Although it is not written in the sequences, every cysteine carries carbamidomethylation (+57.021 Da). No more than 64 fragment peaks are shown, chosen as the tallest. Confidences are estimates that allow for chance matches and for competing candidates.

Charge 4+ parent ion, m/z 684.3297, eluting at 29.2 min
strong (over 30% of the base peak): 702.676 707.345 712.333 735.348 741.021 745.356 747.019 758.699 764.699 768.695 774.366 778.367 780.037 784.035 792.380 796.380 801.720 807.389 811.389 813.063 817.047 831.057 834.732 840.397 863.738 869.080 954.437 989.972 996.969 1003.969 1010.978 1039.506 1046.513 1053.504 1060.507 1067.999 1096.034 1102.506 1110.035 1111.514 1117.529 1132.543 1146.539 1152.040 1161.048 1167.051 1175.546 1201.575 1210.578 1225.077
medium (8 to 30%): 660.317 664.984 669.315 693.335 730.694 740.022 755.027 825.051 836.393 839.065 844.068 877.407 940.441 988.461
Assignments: none made
Peptide: unidentified
Precursor neutral mass: 2733.290 Da

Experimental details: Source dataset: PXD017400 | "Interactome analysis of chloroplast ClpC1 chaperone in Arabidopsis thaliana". Organism of origin: Arabidopsis thaliana. The sample: material: rosette leaf, StrepTactin affinity eluate. Digestion protease: trypsin. The instrument was Q Exactive.